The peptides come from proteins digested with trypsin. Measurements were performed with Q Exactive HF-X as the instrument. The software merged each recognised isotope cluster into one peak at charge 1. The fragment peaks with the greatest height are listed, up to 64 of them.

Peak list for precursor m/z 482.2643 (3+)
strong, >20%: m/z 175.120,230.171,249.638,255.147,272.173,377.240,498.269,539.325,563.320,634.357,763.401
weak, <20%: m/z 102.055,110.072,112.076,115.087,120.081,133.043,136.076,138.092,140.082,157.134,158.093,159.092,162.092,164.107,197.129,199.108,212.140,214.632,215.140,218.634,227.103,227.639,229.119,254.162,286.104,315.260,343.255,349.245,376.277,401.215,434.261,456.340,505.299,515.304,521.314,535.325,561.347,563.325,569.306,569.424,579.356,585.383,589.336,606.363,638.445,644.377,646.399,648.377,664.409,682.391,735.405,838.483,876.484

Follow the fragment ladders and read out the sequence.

The precursor ion at m/z 482.2643 carries charge 3+, so its neutral mass is 1443.771 Da.

The y series is read from the C-terminus and starts from water plus a proton (19.018):
y1 175.120: +156.102 = R
y2 272.173: +97.053 = P
y3 401.215: +129.042 = E
y4 498.269: +97.054 = P
y5 569.306: +71.037 = A
y6 682.391: +113.085 = L/I
What remains between the final y ion and the whole peptide (MH+)? 762.39 = a gap, not read here

b ladder, starting at 1.007 for a proton, read from the N-terminus:
b1 377.240: +376.233 = F with the terminal +229.16
b2 563.320: +186.080 = W
b3 634.357: +71.037 = A
b4 763.401: +129.044 = E
b5 876.484: +113.083 = L/I

Record: peptide [TMT6plex]-FWAELAPEPR, matched; mass 1443.771 Da, calculated. The masses do not tell L from I, so that choice is not read from the ladders.

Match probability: 0.99
Fragment ions:
y1: 175.12
y2: 272.17
y3: 401.22
y4: 498.27
y4++: 249.64
y5: 569.31
y6: 682.39
b1: 377.24
b2: 563.32
b3: 634.36
b4: 763.40
b5: 876.48
y1-NH3: 158.09
y2-H2O: 254.16
y2-NH3: 255.15
a1: 349.25
a2: 535.33
a3: 606.36
a4: 735.41
PE-CO internal: 199.11
PE internal: 227.10
Imm-E: 102.06
Imm-F: 120.08
Imm-W: 159.09
tag ion: 230.17